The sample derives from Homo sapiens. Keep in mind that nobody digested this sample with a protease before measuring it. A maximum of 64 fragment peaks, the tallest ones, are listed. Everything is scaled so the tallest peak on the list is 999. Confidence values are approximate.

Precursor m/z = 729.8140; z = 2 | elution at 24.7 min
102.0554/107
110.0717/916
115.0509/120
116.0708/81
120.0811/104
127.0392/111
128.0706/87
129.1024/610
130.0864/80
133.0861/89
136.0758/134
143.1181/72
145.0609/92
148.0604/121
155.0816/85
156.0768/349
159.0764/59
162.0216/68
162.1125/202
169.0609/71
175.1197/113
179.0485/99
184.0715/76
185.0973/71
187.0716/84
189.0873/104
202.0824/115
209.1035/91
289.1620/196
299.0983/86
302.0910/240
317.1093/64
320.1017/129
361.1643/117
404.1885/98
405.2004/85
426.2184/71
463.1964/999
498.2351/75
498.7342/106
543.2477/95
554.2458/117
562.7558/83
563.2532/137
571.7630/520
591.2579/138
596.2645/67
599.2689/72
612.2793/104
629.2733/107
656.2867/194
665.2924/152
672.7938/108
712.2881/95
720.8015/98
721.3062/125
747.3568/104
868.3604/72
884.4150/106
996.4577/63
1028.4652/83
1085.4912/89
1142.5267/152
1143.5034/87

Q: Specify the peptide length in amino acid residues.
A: 15 amino acid residues.

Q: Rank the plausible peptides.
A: GGSDGGGSHRKEGEE
Match probability: 99%

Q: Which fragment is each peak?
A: 102.0554 = Imm-E, 110.0717 = Imm-H, 115.0509 = b2, 145.0609 = internal GS, 148.0604 = y1, 159.0764 = internal EG-CO, 169.0609 = internal EG-H2O, 184.0715 = b3-H2O, 187.0716 = internal EG, 202.0824 = b3, 299.0983 = b4-H2O, 317.1093 = b4, 498.7342 = b11^2+, 543.2477 = y10^2+, 554.2458 = b12-H2O^2+, 562.7558 = y11-H2O^2+, 563.2532 = b12^2+, 571.7630 = y11^2+, 591.2579 = y5, 629.2733 = y12^2+, 656.2867 = b14^2+, 672.7938 = y13^2+, 720.8015 = parent-H2O^2+, 721.3062 = parent-NH3^2+, 747.3568 = y6, 868.3604 = b10, 884.4150 = y7, 996.4577 = b11, 1028.4652 = y9, 1085.4912 = y10, 1142.5267 = y11